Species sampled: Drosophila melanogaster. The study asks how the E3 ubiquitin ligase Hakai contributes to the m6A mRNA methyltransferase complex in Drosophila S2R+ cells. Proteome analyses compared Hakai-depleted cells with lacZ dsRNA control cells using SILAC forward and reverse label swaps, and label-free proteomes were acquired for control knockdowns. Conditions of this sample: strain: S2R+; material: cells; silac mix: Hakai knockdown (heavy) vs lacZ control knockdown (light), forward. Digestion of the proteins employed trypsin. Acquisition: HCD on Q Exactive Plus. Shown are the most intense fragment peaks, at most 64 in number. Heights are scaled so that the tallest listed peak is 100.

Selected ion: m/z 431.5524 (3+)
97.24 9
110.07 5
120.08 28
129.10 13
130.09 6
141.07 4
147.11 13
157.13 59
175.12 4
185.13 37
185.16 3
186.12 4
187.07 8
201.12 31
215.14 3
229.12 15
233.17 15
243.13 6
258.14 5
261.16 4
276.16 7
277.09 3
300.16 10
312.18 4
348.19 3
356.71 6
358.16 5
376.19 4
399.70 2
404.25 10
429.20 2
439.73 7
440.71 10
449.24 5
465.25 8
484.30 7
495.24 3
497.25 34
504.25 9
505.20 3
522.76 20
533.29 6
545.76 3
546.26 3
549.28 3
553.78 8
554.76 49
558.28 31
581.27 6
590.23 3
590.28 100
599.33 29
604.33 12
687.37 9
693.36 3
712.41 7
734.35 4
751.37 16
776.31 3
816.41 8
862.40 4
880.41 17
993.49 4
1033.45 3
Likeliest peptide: IADLEM(+15.99)AEKEK (99%)
Chemical formula: C54H93N13O21S | Precursor mass error: +1.9 ppm | Bond coverage: 10 of 10 | Source protein: T-complex protein 1 subunit beta (CCT2, Q9W392) | Location: 264-274 | Order not fixed by the main ion series: none
Explained peaks: 129.10 is y1-H2O | 130.09 is y1-NH3 | 147.11 is y1 | 157.13 is a2 | 185.13 is b2 | 187.07 is int. AD | 201.12 is int. DL-CO | 215.14 is int. LE-CO | 229.12 is int. DL | 243.13 is int. LE | 258.14 is y2-H2O | 276.16 is y2 | 277.09 is int. EM(+15.99) | 300.16 is b3 | 358.16 is int. DLE | 376.19 is y6^2 | 404.25 is y3 | 429.20 is int. ADLE | 440.71 is y7^2 | 465.25 is y8-CH4SO^2 | 497.25 is y8^2 | 505.20 is int. DLEM(+15.99) | 522.76 is y9-CH4SO^2 | 533.29 is y4 | 545.76 is y9-H2O^2 | 546.26 is y9-H2O^2 isotope | 554.76 is y9^2 | 558.28 is y10-CH4SO^2 | 581.27 is y10-H2O^2 | 590.28 is y10^2 | 604.33 is y5 | 687.37 is y6-CH4SO | 751.37 is y6 | 816.41 is y7-CH4SO | 862.40 is y7-H2O | 880.41 is y7 | 993.49 is y8